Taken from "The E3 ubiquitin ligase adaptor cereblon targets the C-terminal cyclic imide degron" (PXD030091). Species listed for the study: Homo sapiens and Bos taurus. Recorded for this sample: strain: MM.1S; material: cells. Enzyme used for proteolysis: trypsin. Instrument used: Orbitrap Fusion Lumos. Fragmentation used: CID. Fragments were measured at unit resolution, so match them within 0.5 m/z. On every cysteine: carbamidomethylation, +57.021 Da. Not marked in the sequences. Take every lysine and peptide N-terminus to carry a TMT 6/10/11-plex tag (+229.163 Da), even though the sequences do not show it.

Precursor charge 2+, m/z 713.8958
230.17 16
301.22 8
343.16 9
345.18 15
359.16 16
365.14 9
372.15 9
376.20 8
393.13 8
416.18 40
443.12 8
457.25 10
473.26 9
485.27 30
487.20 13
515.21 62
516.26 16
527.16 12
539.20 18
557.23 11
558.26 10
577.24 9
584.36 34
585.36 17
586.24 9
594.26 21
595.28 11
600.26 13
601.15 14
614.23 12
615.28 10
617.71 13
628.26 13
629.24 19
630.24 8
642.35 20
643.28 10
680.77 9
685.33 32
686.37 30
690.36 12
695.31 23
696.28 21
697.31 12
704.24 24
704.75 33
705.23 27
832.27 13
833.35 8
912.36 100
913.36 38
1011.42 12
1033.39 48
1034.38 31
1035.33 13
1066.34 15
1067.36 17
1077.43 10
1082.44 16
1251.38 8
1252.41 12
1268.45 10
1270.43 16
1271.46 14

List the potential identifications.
{"DAVPGEAALQAR": 0.99}

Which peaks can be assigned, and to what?
345.18 → b1
416.18 → b2
487.20 → y4 or a3
515.21 → b3
516.26 → b3 M+1
558.26 → y5
594.26 → b4-H2O
595.28 → b4-H2O M+1
629.24 → y6
630.24 → y6 M+1
704.75 → precursor-H2O^2+
912.36 → y9
913.36 → y9 M+1
1011.42 → y10
1082.44 → y11